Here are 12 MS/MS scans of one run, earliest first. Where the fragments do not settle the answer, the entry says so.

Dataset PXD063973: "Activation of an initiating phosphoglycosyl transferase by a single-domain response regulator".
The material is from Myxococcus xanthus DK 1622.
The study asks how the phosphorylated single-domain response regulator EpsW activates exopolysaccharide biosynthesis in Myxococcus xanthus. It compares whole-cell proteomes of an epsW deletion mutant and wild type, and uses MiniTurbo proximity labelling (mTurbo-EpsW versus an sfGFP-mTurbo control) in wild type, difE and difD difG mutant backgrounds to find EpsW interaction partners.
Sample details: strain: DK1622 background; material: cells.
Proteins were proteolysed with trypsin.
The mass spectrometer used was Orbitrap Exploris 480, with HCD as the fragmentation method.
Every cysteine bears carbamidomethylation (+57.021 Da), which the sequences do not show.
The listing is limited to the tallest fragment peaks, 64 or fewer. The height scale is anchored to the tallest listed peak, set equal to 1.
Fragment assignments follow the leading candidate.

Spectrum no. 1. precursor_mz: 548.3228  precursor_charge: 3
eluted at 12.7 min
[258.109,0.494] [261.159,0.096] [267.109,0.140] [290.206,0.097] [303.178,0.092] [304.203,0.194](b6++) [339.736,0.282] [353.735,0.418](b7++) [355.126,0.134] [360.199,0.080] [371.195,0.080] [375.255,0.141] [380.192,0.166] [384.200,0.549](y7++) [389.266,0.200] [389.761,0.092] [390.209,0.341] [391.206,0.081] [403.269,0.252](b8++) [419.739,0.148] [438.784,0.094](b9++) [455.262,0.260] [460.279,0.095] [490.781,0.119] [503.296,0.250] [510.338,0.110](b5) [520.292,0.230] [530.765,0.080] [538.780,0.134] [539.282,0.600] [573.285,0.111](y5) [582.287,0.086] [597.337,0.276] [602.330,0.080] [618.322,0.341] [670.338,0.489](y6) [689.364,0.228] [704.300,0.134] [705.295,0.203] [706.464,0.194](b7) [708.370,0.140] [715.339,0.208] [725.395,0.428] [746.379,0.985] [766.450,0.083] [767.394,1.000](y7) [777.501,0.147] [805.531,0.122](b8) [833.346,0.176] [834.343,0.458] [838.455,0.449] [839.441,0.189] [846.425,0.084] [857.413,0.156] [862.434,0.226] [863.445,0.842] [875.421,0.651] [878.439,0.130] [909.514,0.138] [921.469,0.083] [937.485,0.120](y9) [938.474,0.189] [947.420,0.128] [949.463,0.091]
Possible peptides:
1. K(me)KAPAPVVAPPPAEEK - doubtful
2. KK(me)APAPVVAPPPAEEK - doubtful
Measured neutral mass: 1641.947 Da

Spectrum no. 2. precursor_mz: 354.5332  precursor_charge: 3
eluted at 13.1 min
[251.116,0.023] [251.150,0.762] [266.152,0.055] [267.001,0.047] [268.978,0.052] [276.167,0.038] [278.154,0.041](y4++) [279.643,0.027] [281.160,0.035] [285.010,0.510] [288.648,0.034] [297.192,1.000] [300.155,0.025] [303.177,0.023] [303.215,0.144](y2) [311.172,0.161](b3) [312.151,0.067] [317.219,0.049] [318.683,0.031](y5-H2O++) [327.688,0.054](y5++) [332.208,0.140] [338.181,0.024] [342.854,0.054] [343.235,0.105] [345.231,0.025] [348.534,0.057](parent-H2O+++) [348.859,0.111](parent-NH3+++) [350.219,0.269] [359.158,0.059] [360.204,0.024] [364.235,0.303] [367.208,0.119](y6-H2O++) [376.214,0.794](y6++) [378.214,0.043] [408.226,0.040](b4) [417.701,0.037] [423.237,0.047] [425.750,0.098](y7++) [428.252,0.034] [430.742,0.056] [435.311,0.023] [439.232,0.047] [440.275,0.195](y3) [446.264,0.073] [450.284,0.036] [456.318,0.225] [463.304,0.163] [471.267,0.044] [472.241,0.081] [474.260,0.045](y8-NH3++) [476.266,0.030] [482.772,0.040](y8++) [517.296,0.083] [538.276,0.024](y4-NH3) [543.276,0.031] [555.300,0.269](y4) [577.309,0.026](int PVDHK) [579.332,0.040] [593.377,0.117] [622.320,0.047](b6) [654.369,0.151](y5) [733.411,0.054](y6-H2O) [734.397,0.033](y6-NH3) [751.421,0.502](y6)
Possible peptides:
1. PNVPVDHKR - confident
Explained intensity: 38%
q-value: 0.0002
Source protein: Dihydrolipoyl dehydrogenase (lpdA, Q1D4M9)
Taxon: Myxococcus xanthus
Measured neutral mass: 1060.578 Da

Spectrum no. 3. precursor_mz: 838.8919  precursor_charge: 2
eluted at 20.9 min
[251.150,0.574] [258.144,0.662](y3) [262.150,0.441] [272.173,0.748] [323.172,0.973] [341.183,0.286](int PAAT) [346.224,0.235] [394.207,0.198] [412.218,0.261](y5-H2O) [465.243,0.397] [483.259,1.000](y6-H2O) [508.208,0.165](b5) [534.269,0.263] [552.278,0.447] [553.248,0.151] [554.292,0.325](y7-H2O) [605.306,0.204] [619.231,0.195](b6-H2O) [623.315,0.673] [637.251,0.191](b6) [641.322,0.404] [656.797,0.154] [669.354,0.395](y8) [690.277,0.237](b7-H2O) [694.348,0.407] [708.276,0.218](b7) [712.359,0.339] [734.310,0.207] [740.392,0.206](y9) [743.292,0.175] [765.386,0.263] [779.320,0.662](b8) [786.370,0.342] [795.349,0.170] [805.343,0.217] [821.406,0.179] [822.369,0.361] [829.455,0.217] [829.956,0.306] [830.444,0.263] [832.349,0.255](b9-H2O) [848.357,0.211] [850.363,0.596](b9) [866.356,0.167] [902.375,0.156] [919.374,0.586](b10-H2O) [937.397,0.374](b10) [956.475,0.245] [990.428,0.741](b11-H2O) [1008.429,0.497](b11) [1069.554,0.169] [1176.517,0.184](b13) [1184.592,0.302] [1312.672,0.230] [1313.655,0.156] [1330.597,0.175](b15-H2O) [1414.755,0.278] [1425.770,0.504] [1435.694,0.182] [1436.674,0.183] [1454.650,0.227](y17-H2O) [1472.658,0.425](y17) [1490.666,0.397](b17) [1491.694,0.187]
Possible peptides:
1. GFSTDEAAASAPAATAAPA - confident
Explained intensity: 43%
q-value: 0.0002
Source protein: Uncharacterized protein (MXAN_2454, Q1D9J9)
Taxon: Myxococcus xanthus
Measured neutral mass: 1675.769 Da

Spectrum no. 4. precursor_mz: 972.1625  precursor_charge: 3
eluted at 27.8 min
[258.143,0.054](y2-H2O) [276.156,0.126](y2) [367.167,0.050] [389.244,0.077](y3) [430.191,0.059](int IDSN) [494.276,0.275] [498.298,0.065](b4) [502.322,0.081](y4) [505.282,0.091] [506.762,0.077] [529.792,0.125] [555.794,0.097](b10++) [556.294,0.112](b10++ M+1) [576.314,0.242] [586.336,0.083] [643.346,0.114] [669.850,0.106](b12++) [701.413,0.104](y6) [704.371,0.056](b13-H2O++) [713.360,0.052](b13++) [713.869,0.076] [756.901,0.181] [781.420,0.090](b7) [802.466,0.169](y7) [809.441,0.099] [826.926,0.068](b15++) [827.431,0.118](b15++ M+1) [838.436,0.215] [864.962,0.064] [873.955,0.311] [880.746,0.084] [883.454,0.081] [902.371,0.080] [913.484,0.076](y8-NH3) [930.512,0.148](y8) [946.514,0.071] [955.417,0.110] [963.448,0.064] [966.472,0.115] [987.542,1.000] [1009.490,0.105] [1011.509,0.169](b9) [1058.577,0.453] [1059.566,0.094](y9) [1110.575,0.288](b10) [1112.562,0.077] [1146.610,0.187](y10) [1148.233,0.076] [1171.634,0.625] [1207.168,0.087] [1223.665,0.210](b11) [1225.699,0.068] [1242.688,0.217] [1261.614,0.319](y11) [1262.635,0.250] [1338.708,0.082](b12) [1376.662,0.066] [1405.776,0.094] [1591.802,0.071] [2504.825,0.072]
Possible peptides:
1. VELRPGETEVIDSNLDSEQTAQLLEK with an M+1 precursor - confident
Explained intensity: 34%
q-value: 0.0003
Source protein: DUF4230 domain-containing protein (MXAN_6327, Q1CYS1)
Taxon: Myxococcus xanthus
Measured neutral mass: 2913.466 Da (M+1 peak)

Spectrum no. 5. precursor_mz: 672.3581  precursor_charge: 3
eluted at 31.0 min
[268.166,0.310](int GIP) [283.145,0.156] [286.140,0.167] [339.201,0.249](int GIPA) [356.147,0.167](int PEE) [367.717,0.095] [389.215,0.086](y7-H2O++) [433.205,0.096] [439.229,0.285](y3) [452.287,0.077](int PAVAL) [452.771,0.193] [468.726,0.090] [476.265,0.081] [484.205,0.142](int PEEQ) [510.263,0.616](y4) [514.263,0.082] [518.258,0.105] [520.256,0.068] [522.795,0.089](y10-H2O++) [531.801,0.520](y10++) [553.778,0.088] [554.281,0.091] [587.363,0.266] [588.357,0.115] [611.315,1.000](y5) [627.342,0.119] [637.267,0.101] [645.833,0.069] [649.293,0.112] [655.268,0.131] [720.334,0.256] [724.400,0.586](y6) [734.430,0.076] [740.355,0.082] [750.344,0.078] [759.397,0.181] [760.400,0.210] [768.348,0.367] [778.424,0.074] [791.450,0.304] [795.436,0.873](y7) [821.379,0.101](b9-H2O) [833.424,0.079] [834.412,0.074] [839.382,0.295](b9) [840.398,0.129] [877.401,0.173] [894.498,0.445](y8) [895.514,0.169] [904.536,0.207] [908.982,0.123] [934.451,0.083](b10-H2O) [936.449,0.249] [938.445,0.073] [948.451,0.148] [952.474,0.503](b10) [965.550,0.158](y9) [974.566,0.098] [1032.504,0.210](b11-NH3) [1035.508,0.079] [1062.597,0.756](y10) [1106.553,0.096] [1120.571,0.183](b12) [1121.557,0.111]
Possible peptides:
1. ALPEEQGGGIPAVALTAYTR with an M+1 precursor - fairly confident
Explained intensity: 58%
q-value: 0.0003
Source protein: histidine kinase (MXAN_2785, Q1D8M1)
Taxon: Myxococcus xanthus
Measured neutral mass: 2014.052 Da (M+1 peak)

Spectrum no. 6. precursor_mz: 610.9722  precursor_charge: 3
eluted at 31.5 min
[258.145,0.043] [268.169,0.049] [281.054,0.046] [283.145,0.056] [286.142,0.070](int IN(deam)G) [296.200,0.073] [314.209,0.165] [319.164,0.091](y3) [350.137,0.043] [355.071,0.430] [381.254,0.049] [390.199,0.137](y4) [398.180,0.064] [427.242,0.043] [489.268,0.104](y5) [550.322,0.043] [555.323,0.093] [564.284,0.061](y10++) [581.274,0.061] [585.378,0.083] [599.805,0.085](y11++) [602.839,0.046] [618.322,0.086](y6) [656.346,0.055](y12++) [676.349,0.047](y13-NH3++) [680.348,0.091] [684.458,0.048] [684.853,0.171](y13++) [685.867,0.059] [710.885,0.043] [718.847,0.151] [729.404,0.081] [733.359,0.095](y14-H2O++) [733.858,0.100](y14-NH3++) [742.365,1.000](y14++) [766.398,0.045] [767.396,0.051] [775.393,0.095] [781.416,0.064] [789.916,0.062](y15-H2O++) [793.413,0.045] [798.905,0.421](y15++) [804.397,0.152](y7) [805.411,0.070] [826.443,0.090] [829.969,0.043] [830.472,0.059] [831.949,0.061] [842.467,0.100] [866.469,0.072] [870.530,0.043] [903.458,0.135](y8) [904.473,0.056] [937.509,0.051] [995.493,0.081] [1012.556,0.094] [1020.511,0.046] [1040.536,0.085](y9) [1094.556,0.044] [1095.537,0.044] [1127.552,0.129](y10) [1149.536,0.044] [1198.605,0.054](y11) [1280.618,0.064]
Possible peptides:
1. SFIN(deam)GLASHVWEVADGK - fairly confident
Explained intensity: 49%
Source protein: Probable ATP-binding protein YbiT (MXAN_3339, Q1D735)
Taxon: Myxococcus xanthus
Measured neutral mass: 1829.895 Da

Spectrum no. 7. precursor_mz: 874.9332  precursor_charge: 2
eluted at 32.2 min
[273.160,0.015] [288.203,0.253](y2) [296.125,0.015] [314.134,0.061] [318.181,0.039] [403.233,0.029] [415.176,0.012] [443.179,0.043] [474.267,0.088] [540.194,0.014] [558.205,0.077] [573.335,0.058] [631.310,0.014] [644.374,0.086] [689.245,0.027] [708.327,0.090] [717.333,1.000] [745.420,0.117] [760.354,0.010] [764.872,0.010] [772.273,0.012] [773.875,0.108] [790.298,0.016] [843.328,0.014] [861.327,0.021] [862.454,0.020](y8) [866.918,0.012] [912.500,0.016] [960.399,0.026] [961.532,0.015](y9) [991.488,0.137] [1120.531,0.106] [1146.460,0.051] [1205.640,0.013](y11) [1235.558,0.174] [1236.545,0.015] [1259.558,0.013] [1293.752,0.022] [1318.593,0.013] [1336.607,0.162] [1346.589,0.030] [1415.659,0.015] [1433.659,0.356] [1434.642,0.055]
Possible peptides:
1. EADEVMLVTN(deam)GGMLIR - doubtful
Measured neutral mass: 1747.852 Da

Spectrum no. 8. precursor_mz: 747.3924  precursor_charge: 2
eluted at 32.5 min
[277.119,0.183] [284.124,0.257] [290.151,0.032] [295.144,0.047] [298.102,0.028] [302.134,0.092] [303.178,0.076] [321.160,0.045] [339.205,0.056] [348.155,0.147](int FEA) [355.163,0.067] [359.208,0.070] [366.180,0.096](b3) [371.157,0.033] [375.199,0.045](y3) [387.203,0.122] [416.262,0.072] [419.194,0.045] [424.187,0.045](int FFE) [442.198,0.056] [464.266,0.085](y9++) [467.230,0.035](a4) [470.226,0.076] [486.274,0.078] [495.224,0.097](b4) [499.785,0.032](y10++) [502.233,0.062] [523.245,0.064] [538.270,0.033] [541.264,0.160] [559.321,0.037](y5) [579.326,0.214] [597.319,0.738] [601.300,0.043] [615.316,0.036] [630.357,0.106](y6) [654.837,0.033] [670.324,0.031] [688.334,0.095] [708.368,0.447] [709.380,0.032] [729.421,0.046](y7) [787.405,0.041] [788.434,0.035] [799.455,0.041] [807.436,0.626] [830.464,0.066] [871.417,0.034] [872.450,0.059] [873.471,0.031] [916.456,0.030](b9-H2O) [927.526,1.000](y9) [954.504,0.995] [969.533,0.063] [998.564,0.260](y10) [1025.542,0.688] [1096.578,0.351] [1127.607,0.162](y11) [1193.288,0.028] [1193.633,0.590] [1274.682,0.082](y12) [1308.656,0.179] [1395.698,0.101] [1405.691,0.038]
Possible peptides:
1. AFFEAPTVAALAER with an M+1 precursor - confident
Explained intensity: 24%
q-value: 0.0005
Source protein: Non-ribosomal peptide synthetase/polyketide synthase (MXAN_3779, Q1D5W2)
Taxon: Myxococcus xanthus
Measured neutral mass: 1492.770 Da (M+1 peak)

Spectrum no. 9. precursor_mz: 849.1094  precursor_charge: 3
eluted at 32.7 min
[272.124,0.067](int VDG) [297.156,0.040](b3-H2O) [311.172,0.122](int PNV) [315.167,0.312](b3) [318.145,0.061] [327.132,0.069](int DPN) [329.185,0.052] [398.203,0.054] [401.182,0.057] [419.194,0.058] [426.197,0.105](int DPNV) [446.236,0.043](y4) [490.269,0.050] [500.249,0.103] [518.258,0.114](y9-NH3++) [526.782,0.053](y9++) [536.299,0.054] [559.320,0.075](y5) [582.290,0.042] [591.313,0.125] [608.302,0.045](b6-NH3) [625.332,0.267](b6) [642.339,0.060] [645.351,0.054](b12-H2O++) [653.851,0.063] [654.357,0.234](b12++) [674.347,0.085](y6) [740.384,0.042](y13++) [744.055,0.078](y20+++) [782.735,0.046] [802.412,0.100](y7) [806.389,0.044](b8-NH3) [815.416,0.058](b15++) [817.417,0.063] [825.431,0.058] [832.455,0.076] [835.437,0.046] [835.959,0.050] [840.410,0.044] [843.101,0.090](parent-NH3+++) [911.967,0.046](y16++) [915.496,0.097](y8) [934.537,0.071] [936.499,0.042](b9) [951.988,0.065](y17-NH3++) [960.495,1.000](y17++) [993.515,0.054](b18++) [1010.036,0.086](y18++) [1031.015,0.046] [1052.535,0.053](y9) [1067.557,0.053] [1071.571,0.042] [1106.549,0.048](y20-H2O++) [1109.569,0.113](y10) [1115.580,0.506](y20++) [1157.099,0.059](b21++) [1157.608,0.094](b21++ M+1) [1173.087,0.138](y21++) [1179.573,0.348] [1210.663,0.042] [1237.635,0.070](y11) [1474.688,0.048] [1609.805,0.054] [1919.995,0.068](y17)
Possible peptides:
1. AKDPNVPTIEELQGHLQDIVDGR with an M+1 precursor - confident
Explained intensity: 71%
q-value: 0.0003
Source protein: Uncharacterized protein (MXAN_4553, Q1D3Q2)
Taxon: Myxococcus xanthus
Measured neutral mass: 2544.306 Da (M+1 peak)

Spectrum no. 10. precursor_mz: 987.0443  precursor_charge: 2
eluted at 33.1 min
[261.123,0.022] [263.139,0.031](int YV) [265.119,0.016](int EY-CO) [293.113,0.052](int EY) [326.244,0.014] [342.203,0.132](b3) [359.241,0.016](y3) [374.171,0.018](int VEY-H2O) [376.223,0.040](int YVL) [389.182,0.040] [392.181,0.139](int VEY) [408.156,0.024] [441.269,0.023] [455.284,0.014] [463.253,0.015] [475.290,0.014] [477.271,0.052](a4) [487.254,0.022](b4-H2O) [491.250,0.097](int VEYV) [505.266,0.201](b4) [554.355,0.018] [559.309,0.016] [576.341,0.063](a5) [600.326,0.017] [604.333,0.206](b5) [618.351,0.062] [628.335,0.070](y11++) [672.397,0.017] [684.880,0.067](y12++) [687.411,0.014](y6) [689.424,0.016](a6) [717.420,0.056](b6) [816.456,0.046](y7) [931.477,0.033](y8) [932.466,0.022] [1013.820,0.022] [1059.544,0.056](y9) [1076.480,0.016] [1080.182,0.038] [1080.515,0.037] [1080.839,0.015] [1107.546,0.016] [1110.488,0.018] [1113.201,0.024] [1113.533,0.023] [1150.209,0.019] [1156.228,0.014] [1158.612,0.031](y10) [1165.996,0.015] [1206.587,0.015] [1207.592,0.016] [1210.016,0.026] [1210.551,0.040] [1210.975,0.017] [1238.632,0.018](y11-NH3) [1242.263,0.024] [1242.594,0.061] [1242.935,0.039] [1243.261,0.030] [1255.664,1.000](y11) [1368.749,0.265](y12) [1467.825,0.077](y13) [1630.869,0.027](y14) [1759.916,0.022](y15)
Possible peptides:
1. IVEYVLPVQDEQSLLAR with an M+1 precursor - confident
Explained intensity: 77%
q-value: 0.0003
Source protein: Uncharacterized protein (MXAN_4602, Q1D3K3)
Taxon: Myxococcus xanthus
Measured neutral mass: 1972.074 Da (M+1 peak)

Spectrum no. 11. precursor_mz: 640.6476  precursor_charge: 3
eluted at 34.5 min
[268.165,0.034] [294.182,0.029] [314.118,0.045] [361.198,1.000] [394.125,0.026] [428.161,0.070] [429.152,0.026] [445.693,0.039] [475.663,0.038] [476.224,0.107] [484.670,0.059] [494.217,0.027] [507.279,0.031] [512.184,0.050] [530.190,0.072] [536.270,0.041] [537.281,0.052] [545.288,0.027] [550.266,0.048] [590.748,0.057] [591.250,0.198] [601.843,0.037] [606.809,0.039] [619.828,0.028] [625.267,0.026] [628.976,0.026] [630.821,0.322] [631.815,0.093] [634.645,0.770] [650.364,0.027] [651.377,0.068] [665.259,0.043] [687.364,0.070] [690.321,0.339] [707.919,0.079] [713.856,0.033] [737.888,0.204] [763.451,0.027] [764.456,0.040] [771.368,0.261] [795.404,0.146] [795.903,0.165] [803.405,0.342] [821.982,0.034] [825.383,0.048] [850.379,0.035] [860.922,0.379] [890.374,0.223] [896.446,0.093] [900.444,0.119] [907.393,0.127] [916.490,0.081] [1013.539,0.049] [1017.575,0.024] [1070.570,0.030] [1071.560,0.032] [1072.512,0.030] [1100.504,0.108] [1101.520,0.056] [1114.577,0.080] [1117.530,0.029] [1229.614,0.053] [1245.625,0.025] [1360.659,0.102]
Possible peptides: none found
Measured neutral mass: 1918.921 Da

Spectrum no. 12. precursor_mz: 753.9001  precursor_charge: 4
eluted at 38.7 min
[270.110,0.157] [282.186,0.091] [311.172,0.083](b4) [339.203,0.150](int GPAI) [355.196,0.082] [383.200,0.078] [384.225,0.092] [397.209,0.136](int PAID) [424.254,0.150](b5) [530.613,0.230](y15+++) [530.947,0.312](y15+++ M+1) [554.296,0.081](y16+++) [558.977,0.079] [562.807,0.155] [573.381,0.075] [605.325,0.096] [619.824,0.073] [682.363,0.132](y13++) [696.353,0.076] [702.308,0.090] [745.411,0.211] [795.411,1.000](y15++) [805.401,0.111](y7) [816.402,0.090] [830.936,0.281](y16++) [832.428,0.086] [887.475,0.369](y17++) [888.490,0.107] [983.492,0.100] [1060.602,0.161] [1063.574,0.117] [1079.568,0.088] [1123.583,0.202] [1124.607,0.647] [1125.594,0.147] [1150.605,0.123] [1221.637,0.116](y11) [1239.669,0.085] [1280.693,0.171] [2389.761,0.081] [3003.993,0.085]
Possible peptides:
1. AAPAIDPYTGPAILAPEAAGVLFHEAVGHR with an M+1 precursor - fairly confident
Explained intensity: 46%
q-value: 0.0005
Source protein: TldD/PmbA family protein (MXAN_2690, Q1D8W6)
Taxon: Myxococcus xanthus
Measured neutral mass: 3011.571 Da (M+1 peak)